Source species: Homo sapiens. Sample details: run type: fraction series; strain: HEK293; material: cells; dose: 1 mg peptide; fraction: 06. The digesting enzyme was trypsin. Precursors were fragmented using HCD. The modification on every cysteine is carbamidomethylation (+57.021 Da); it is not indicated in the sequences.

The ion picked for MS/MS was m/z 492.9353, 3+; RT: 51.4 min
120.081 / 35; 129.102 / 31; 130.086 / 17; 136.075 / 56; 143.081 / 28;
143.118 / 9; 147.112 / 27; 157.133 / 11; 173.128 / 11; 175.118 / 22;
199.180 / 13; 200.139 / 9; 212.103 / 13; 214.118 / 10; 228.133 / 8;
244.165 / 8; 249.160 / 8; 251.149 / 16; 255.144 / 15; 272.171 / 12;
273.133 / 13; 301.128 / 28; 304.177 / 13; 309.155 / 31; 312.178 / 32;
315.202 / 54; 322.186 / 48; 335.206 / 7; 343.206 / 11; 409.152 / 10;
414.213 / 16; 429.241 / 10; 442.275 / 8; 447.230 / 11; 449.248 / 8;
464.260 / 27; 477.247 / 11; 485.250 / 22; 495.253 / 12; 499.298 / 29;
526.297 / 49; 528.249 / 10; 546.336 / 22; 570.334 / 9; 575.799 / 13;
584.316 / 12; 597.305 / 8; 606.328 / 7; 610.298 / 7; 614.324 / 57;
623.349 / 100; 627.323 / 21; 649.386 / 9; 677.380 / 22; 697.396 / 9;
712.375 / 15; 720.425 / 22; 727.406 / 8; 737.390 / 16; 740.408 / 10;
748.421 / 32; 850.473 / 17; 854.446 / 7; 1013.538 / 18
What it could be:
1. [Carbamyl]-VAIHYINPPNPAK 0.99
Modified residues: carbamylation on the N-terminus
Chemical formula: C68H105N19O18
Calculated monoisotopic mass: 1475.7885 Da
Mass error: -3.0 ppm
Share of listed intensity explained: 61%
Species: Homo sapiens
Fragment ions: 147.112 is y1 +K, 315.202 is y3 +PA, 429.241 is y4 +N, 526.297 is y5 +P, 623.349 is y6 +P, 312.178 is y6 2+, 737.390 is y7 +N, 850.473 is y8 +I, 1013.538 is y9 +Y, 575.799 is y10 2+ +H, 143.081 is b1 +[Carbamyl]-V, 214.118 is b2 +A, 464.260 is b4 +IH, 627.323 is b5 +Y, 740.408 is b6 +I, 854.446 is b7 +N, 129.102 is y1-H2O, 130.086 is y1-NH3, 200.139 is y2-H2O, 606.328 is y6-NH3, 212.103 is int NP, 228.133 is int IN, 251.149 is int IH, 273.133 is int HY-CO, 301.128 is int HY, 309.155 is int NPP, 322.186 is int AIH, 414.213 is int IHY, 477.247 is int PPNPA, 485.250 is int AIHY, 136.075 is imm Y